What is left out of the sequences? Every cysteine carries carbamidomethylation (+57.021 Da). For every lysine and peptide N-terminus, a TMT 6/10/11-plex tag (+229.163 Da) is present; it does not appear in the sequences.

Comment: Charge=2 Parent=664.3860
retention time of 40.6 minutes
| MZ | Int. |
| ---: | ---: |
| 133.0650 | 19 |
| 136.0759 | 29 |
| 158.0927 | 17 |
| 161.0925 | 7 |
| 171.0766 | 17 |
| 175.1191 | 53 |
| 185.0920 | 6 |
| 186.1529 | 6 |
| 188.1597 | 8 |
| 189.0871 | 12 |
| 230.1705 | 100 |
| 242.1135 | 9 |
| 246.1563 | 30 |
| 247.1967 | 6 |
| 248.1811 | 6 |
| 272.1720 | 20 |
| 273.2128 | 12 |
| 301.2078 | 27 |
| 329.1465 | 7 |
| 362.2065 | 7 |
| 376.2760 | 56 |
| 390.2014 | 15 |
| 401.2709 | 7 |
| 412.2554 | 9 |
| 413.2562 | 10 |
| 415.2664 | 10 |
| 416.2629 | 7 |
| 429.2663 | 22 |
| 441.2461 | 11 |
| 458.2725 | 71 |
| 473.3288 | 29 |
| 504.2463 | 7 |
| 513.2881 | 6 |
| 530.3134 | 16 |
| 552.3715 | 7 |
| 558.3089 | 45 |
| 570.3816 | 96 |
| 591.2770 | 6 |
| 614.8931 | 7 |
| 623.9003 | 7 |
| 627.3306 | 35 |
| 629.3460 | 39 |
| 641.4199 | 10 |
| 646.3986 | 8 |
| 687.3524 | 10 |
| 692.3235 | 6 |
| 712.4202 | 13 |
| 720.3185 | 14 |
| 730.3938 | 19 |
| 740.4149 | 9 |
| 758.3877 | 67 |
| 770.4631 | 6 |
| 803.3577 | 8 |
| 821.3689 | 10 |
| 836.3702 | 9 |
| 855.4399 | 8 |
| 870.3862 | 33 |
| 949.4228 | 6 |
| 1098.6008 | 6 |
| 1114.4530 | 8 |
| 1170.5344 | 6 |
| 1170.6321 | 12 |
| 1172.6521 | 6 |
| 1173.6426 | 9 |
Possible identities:
1. AQEAEPPK, 99%
Share of listed intensity explained: 48%
Bond coverage: 7 of 7
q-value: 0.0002
Source protein: Protein unc-13 homolog A (Unc13a, Q4KUS2)
Residues: 426-433
Taxon: Mus musculus
What each peak is:
whole tag	230.1705
a1	273.2128
b1	301.2078
int QEA	329.1465
y1	376.2760
a2	401.2709
b2	429.2663
y6-H2O++	441.2461
y2	473.3288
a3	530.3134
y3-H2O	552.3715
b3	558.3089
y3	570.3816
b4	629.3460
a5	730.3938
b5	758.3877
y5	770.4631
b6	855.4399

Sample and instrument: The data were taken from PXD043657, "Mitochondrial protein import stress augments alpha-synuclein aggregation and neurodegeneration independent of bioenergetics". This one is from Mus musculus. Conditions of this sample: material: spinal cord, Triton X-100 insoluble fraction; extract: 0.5% Triton X-100 insoluble fraction. The digesting enzyme was trypsin. For these measurements the instrument was Orbitrap Fusion Lumos.